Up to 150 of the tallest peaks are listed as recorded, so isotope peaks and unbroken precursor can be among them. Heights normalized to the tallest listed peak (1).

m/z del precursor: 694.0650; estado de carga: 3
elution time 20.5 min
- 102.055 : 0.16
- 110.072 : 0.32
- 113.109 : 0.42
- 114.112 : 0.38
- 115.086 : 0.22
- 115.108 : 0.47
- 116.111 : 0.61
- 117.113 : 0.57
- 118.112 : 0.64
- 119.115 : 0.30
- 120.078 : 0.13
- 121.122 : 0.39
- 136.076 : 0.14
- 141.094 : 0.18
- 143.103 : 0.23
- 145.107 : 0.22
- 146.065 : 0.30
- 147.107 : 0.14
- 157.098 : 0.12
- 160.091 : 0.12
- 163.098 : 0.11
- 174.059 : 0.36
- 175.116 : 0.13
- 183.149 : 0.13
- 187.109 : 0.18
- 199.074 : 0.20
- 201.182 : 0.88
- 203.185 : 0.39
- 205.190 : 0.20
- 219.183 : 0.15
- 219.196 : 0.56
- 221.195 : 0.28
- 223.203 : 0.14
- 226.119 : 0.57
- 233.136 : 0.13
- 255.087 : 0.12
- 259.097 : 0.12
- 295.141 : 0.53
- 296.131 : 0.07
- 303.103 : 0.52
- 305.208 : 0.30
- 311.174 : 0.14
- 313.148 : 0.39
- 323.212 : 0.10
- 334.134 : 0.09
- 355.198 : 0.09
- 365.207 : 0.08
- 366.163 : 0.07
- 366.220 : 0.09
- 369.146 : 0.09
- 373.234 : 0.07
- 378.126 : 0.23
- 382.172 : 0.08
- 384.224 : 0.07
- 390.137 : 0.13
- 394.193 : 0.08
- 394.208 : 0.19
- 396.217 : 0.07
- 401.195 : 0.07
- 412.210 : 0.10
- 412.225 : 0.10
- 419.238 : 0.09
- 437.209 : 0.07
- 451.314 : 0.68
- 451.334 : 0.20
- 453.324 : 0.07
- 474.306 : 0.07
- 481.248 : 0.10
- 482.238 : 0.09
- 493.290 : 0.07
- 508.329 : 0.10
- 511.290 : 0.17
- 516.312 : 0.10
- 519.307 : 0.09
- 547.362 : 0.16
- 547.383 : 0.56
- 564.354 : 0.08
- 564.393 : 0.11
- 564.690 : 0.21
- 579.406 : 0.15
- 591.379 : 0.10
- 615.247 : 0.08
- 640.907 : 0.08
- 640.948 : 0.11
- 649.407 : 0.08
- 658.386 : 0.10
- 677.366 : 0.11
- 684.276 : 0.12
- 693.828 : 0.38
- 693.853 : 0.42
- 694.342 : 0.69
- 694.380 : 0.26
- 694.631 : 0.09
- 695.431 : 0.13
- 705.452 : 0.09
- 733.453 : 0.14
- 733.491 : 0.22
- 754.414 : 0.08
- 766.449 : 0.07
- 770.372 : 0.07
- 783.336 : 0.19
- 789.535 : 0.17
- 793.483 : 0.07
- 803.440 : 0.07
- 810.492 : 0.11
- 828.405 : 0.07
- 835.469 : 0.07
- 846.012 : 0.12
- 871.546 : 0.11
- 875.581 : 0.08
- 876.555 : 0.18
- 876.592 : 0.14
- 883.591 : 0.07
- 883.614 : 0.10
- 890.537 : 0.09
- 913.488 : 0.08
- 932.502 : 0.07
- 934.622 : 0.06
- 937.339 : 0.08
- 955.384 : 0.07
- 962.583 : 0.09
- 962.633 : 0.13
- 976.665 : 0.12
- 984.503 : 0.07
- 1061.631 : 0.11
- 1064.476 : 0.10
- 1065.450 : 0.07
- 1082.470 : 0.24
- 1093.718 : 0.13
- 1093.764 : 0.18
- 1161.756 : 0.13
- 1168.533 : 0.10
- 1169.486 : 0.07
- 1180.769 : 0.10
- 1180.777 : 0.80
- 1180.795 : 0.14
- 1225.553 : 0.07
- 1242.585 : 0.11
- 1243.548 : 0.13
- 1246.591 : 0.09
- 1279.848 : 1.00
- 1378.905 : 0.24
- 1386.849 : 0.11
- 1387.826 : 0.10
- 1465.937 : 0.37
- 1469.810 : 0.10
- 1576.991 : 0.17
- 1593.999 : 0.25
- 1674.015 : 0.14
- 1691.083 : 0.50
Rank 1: [Acetyl]-MESPQSVVSPLK[iTRAQ8plex]K[iTRAQ8plex] (near certain)
Modifications: acetylation on the N-terminus, an iTRAQ 8-plex tag on K12 and an iTRAQ 8-plex tag on K13
Calculated monoisotopic mass: 2079.1859 Da
Precursor mass error: -6.1 ppm
Explained intensity: 36%
Bond coverage: 11 of 12
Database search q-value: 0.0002
Order not fixed by the main ion series: P10-L11
Ions assigned: 451.31 y1; 883.61 y2; 1093.76 y4; 547.38 y4^2; 1180.80 y5; 1279.85 y6; 1378.91 y7; 1465.94 y8; 733.49 y8^2; 1594.00 y9; 1691.08 y10; 174.06 b1; 303.10 b2; 390.14 b3; 615.25 b5; 1576.99 y9-NH3; 1674.02 y10-NH3; 684.28 b6-H2O; 783.34 b7-H2O; 146.07 a1; 511.29 PQSVV internal; 102.06 imm E; 113.11 reporter; 114.11 reporter; 115.11 reporter; 116.11 reporter; 117.11 reporter; 118.11 reporter; 119.12 reporter; 121.12 reporter

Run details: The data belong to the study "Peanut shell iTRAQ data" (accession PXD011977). The specimen is from Arachis hypogaea. Sample details: run type: fraction series; material: shell; extract: high-pH reversed-phase peptide fraction; itraq channels: mixed treatment conditions. Enzymatic digestion was performed using trypsin. The data come from TripleTOF 5600.